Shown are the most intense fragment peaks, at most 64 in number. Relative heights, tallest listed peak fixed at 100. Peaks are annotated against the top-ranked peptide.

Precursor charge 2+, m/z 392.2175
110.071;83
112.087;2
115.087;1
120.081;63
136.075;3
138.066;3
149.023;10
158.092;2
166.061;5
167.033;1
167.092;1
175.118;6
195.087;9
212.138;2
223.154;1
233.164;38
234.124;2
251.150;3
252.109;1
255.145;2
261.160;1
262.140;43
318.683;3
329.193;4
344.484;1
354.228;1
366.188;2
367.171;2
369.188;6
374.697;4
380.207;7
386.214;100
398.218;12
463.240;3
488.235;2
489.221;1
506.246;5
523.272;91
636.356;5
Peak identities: 175.118 is y(1) +R | 329.193 is y(3) +GP | 386.214 is y(4) +G | 523.272 is y(5) +H | 262.140 is y(5) 2+ | 636.356 is y(6) +I | 318.683 is y(6) 2+ | 261.160 is b(2) +FI | 398.218 is b(3) +H | 158.092 is y(1)-NH3 | 255.145 is y(2)-NH3 | 369.188 is y(4)-NH3 | 506.246 is y(5)-NH3 | 380.207 is b(3)-H2O | 233.164 is a(2) | 167.092 is internal HG-CO | 195.087 is internal HG | 223.154 is internal IH-CO | 251.150 is internal IH | 252.109 is internal HGG | 110.071 is imm H | 112.087 is imm R-NH3 | 120.081 is imm F
Sequence: FIHGGPR
Conf.: firm
Molecular formula: C36H54N12O8
Precursor error: +2.2 ppm
Matched intensity: 92%
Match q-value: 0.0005
From protein: Glycerol-3-phosphate acyltransferase (plsB, P58130)
Specificity: one end was not made by the enzyme
Order not fixed by the main ion series: G5-P6

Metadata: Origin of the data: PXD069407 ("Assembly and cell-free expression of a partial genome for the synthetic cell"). Sample conditions: material: cell-free expression reaction (PURE system); time: 16 h at 37 °C; extract: tryptic digest. Digestion enzyme: trypsin. MS used: Q Exactive.